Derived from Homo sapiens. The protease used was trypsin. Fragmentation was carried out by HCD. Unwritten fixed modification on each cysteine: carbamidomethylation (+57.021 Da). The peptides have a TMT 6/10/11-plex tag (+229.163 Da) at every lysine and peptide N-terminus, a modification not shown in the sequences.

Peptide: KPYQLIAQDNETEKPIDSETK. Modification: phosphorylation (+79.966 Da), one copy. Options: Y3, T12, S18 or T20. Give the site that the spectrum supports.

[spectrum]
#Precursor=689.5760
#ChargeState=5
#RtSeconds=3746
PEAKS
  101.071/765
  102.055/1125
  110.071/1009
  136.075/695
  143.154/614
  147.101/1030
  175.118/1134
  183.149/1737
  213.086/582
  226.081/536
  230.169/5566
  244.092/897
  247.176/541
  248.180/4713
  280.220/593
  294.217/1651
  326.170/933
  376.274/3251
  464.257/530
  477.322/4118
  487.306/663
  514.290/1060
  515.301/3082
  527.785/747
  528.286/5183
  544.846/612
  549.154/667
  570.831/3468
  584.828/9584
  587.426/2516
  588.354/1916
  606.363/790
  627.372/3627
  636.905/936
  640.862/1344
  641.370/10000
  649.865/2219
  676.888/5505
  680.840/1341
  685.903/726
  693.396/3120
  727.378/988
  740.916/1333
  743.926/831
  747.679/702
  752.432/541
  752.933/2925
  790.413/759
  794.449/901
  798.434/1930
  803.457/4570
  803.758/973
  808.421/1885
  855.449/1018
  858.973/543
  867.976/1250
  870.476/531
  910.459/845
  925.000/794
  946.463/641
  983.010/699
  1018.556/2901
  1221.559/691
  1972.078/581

b5 2+ at 584.828, b6 2+ at 641.370 and b7 2+ at 676.888 can be matched with the modification on Y3, but not with it on T12. What is seen for b5 2+ at 584.828, b6 2+ at 641.370 and b7 2+ at 676.888 fits Y3 and does not fit S18. The fragment evidence, b5 2+ at 584.828, b6 2+ at 641.370 and b7 2+ at 676.888, agrees with Y3 but not with T20. The peptide is KPY(ph)QLIAQDNETEKPIDSETK; the site is Y3.

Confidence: 0.99
Fragment ions: 376.27 (y1), 477.32 (y2), 606.36 (y3), 693.40 (y4), 808.42 (y5), 1018.56 (y7), 752.93 (y9 2+), 803.46 (y10 2+), 867.98 (y11 2+), 925.00 (y12 2+), 587.43 (b1), 294.22 (b1 2+), 464.26 (b3 2+), 528.29 (b4 2+), 584.83 (b5 2+), 641.37 (b6 2+), 676.89 (b7 2+), 740.92 (b8 2+), 798.43 (b9 2+), 855.45 (b10 2+), 588.35 (y3-H2O), 790.41 (y5-H2O), 743.93 (y9-H2O 2+), 794.45 (y10-H2O 2+), 858.97 (y11-H2O 2+), 244.09 (int(QD)), 326.17 (int(PID)), 487.31 (int(EK)), 101.07 (immonium Q), 102.06 (immonium E), 136.08 (immonium Y), 230.17 (cleaved tag)